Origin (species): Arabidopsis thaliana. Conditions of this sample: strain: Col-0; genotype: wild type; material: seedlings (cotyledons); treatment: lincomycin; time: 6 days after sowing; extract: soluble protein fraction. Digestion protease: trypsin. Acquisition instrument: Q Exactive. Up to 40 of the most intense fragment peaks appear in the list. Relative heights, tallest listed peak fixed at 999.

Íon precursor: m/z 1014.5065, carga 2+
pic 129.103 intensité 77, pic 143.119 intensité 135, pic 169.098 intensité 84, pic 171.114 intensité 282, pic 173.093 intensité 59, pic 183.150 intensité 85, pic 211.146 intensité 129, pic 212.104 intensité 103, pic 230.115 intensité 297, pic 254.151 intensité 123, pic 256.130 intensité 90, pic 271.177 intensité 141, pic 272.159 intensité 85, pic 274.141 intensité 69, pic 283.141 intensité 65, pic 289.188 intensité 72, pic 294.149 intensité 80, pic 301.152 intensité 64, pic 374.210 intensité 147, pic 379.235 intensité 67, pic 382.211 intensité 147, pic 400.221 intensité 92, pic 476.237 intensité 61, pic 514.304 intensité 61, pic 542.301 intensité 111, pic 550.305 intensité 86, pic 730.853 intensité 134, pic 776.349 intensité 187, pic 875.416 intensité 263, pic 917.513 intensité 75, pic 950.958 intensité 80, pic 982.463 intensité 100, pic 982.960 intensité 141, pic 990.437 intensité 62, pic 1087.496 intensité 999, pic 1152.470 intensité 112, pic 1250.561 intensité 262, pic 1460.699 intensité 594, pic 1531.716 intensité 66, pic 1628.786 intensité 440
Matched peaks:
- 476.237: y4
- 776.349: y7
- 875.416: y8
- 990.437: y9
- 1087.496: y10
- 1250.561: y11
- 1460.699: y13
- 730.853: y13 2+
- 1628.786: y15
- 171.114: b2
- 272.159: b3
- 400.221: b4
- 129.103: y1-H2O
- 254.151: b3-H2O
- 382.211: b4-H2O
- 550.305: b6-H2O
- 143.119: a2
- 169.098: internal PA
- 173.093: internal AT
- 183.150: internal PL-CO
- 211.146: internal PL
- 212.104: internal TQ-H2O
- 230.115: internal TQ
- 283.141: internal ATQ-H2O
- 301.152: internal ATQ
- 374.210: internal PLY
- 379.235: internal PAPL
- 542.301: internal PAPLY
Best candidate: VATQPAPLYPDVGQDEAEK - 99%
Calculated monoisotopic mass: 2026.9848 Da | Error: +6.8 ppm | Cleavages seen: 10 of 18 | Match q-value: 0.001 | Cleavage: one end was not made by the enzyme | Residues the ladder does not order: V1-A2, P5-A6, P7-L8, G13-D15, E16-K19